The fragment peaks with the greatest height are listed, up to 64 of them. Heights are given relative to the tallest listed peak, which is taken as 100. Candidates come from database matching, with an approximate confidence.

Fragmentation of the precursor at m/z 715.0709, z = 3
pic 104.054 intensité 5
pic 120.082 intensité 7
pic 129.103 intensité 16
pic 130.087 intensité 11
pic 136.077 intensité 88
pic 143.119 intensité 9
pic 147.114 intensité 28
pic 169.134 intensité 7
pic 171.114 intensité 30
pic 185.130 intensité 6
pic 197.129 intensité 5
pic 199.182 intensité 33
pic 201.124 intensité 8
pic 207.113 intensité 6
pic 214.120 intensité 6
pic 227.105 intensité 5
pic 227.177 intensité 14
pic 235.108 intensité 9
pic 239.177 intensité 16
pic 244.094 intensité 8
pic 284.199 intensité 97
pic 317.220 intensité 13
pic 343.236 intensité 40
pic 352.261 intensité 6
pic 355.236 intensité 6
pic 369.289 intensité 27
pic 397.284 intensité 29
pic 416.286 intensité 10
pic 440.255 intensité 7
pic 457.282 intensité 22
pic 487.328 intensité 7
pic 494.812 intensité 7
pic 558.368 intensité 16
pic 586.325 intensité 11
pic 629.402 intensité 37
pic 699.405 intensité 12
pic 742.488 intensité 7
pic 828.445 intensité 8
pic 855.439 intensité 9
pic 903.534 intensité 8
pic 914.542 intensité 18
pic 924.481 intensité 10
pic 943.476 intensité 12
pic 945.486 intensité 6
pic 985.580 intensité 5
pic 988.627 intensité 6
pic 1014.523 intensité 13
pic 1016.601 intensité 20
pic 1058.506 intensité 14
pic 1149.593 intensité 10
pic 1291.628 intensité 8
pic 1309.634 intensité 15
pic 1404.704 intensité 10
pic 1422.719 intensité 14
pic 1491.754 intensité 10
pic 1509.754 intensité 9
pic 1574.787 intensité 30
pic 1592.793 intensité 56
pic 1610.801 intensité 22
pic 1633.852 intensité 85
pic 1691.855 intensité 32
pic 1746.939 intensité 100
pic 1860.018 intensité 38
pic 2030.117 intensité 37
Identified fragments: no assignments
Interpretation: no reliable match
Precursor neutral mass: 2142.191 Da

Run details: The sample was obtained from Bacillus subtilis subsp. subtilis str. 168. Conditions of this sample: strain: 168. The proteins underwent trypsin digestion. The experiment used Q Exactive as its mass spectrometer.